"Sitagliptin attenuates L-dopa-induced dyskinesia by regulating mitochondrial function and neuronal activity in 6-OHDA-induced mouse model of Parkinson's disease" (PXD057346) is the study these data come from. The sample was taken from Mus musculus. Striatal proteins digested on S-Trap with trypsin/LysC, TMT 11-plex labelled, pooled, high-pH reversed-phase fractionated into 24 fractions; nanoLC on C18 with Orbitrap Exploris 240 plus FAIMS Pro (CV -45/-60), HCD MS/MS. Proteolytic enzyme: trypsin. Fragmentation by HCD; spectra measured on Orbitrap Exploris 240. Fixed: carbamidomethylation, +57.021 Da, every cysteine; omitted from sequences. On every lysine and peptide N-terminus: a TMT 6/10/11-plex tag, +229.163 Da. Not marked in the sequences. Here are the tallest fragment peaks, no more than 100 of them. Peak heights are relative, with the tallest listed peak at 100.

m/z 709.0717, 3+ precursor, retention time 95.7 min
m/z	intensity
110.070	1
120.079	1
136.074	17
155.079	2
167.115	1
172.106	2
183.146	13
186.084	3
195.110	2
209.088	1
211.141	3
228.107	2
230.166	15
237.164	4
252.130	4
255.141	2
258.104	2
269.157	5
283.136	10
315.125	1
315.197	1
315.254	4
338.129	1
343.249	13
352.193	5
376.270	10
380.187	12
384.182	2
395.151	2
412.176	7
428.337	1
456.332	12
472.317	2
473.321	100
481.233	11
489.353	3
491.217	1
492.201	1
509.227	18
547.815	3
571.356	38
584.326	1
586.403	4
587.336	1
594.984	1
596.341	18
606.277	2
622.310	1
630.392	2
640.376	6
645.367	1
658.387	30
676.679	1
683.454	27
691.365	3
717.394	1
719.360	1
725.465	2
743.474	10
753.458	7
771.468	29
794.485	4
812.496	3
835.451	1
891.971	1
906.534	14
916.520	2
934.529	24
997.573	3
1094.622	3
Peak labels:
473.321  y2
571.356  b3
658.387  b4
771.468  b5
683.454  y4
934.529  b6
509.227  PPGQE internal
596.341  y9^2
136.074  imm Y
230.166  intact tag
906.534  a6
343.249  b1
183.146  PI-CO internal
456.332  b2
380.187  PPGQ internal
376.270  y1
743.474  a5
283.136  PGQ internal
753.458  b5-H2O
412.176  PGQE internal
640.376  b4-H2O
237.164  y2^2
252.130  PPG internal
586.403  y3
794.485  y5-H2O
315.254  a1
547.815  y8^2
1094.622  y8
812.496  y5
211.141  PI internal
186.084  GQ internal
997.573  y7
606.277  PPGQEP internal
630.392  a4
258.104  QE internal
195.110  PP internal
155.079  PG internal
916.520  b6-H2O
167.115  PP-CO internal
428.337  a2
315.125  GQE internal
622.310  PGQEPI internal
587.336  y9-H2O^2
Proposed sequence: LIN[Deamidated]SLYPPGQEPIPK - high
Calculated monoisotopic mass: 2124.2236 Da; Mass error: -14.3 ppm; Explained intensity: 89%; Backbone bonds with an ion: 13 of 14; Observed mass: 2124.193 Da; Residues the ladder does not order: G9-Q10